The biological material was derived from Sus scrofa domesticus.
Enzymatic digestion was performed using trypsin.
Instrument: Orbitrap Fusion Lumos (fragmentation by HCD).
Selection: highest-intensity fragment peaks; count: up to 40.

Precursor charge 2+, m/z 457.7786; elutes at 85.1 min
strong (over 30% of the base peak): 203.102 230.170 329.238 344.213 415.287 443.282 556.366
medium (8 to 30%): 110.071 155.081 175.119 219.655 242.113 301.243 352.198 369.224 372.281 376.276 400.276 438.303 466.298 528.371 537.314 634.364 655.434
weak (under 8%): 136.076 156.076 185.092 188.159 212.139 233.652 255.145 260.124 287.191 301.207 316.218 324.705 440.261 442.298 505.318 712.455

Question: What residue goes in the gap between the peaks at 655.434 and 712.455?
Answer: For a gap of 57.021, the match is glycine (G), with residue mass 57.021.

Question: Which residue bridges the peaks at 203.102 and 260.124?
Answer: A residue mass of 57.021, that of glycine (G), matches the observed gap of 57.022.

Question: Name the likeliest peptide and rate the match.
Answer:
* [TMT6plex]-NVIVGPS (prob. 95%)

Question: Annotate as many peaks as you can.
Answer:
y2 203.10
y3 260.12
b1 344.21
b2 443.28
b3 556.37
b4 655.43
b5 712.46
y2-H2O 185.09
y3-H2O 242.11
a1 316.22
a2 415.29
a3 528.37
int(GP) 155.08
whole tag 230.17

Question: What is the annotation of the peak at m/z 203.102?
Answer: Ion: y2. m/z: 203.102. Corresponds to the last 2 residues (PS), charge 1+.